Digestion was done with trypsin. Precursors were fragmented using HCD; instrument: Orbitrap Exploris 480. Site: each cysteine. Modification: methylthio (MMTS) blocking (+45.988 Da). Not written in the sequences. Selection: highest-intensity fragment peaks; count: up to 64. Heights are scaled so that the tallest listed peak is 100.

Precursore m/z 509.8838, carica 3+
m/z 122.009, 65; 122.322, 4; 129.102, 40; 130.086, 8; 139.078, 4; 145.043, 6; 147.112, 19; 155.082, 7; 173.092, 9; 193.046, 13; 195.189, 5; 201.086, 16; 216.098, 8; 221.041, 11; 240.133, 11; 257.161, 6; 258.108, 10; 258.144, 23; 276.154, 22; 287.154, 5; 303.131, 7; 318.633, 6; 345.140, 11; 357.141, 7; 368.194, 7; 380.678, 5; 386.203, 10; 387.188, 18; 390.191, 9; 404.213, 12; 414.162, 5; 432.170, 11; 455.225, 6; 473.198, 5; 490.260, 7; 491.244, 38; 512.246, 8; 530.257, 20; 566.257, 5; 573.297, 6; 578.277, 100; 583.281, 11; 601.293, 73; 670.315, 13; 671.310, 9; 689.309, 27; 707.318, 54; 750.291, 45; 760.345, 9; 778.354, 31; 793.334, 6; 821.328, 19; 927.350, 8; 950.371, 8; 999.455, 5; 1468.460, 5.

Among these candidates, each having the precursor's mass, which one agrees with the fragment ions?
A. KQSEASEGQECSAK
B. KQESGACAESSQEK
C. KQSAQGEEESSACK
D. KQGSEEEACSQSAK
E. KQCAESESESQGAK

B: KQESGACAESSQEK. Totals of matched b and y ions: 4 for A, 15 for B, 2 for C, 3 for D and 3 for E.

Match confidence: 99%
Marked peaks:
578.28: y5
601.29: b6
707.32: y6
750.29: b7
129.10: y1-18
491.24: y4
778.35: y7
689.31: y6-18
258.14: y2-18
276.15: y2
530.26: b5
147.11: y1
821.33: b8
387.19: y3-17
201.09: internal AE
193.05: internal AC-28
404.21: y3
221.04: internal AC
583.28: b6-18
240.13: b2-17
345.14: internal QES
432.17: internal ESSQ
258.11: internal QE
386.20: b3
173.09: internal AE-28
760.35: y7-18
927.35: y8
216.10: internal SQ
950.37: b9
130.09: y1-17
512.25: b5-18
303.13: internal SSQ
368.19: b3-18
455.23: b4-18
257.16: b2
793.33: a8
573.30: a6
380.68: y7-18(2+)